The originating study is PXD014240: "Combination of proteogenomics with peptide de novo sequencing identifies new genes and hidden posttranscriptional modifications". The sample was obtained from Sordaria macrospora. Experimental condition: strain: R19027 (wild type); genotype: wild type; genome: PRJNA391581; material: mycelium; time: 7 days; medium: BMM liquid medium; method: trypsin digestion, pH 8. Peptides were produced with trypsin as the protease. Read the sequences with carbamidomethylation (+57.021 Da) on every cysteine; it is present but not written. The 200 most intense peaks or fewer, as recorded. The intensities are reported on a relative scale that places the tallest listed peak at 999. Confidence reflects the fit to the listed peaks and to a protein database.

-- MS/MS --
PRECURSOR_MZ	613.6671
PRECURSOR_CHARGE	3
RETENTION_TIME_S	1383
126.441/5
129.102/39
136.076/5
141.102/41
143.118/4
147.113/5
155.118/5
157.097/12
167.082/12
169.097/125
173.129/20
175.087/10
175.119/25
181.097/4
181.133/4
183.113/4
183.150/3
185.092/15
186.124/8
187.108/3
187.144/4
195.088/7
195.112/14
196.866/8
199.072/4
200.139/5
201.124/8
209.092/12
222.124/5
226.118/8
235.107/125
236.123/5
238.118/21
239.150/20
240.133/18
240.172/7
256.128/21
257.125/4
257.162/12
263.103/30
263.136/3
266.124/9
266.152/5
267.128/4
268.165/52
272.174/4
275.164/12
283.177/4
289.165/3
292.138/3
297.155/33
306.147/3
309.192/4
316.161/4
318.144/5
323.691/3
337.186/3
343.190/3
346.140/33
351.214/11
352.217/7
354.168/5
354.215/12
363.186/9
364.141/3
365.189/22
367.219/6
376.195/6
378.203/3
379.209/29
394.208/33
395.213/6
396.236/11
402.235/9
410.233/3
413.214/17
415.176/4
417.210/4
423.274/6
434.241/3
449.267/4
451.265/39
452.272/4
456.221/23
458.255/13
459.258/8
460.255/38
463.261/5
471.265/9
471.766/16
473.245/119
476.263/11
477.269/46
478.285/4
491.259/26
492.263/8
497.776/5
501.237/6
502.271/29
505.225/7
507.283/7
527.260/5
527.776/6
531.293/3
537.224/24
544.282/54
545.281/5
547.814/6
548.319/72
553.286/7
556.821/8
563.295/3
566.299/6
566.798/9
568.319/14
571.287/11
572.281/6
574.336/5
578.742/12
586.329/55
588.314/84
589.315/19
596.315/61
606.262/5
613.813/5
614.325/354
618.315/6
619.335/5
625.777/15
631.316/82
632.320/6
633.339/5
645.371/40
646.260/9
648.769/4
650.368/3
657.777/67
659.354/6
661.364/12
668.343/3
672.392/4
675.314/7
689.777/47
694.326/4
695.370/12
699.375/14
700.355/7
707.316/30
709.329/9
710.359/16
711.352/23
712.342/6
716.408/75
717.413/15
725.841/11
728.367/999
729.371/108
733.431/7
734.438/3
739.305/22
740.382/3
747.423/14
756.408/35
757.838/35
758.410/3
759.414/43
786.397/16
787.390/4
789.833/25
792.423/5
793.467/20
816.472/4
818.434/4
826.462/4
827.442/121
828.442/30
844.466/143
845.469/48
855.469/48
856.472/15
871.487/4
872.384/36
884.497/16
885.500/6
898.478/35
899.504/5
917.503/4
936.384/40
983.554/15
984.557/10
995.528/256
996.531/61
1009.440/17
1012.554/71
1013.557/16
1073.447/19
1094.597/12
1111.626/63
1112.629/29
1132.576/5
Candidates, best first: {"KQPPPPAQPAVPSAPSGGR": "99%"}
Modifications: none
Chemical formula: C81H131N25O24
Theoretical neutral mass: 1837.9799 Da
Precursor mass error: -0.2 ppm
Bond coverage: 16 of 18
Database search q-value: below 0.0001
From protein: mRNA decay factor PAT1 domain-containing protein (SMACR_04662, A0A8S8ZVE5)
Position in protein: 173-191
Taxon: Sordaria macrospora
Precursor neutral mass: 1837.979 Da
Assigned peaks:
m/z 157.10: PS-28 internal
m/z 167.08: PS-18 internal
m/z 169.10: b3-17(2+)
m/z 175.12: y1
m/z 185.09: PS internal
m/z 195.11: PP internal
m/z 226.12: QP internal
m/z 238.12: PSA-18 internal
m/z 239.15: b2-18
m/z 240.13: b2-17
m/z 256.13: PSA internal
m/z 257.16: b2
m/z 266.15: b5-17(2+)
m/z 268.17: PAV internal
m/z 289.17: y3
m/z 297.16: PAQ internal
m/z 316.16: y7(2+)
m/z 337.19: b3-17
m/z 354.22: b3
m/z 376.20: y4
m/z 394.21: PPAQ internal
m/z 395.21: PPAQ internal M+1
m/z 423.27: a4
m/z 434.24: b4-17
m/z 451.27: b4
m/z 452.27: b4 M+1
m/z 456.22: y5-17
m/z 460.26: PPPPA internal
m/z 471.27: b9(2+)
m/z 473.25: y5
m/z 491.26: PPPAQ internal
m/z 492.26: PPPAQ internal M+1
m/z 497.78: b10-18(2+)
m/z 527.26: y6-17
m/z 531.29: b5-17
m/z 544.28: y6
m/z 545.28: y6 M+1
m/z 548.32: b5
m/z 553.29: y12-18(2+)
m/z 588.31: PPPPAQ internal
m/z 589.32: PPPPAQ internal M+1
m/z 631.32: y7
m/z 632.32: y7 M+1
m/z 645.37: b6
m/z 699.38: b7-17
m/z 710.36: y8-18
m/z 716.41: b7
m/z 717.41: b7 M+1
m/z 728.37: y8
m/z 729.37: y8 M+1
m/z 816.47: a8
m/z 826.46: b8-18
m/z 827.44: y9
m/z 828.44: y9 M+1
m/z 844.47: b8
m/z 845.47: b8 M+1
m/z 898.48: y10
m/z 984.56: a10
m/z 995.53: y11
m/z 996.53: y11 M+1
m/z 1012.55: b10
m/z 1013.56: b10 M+1
m/z 1094.60: b11-17
m/z 1111.63: b11
m/z 1112.63: b11 M+1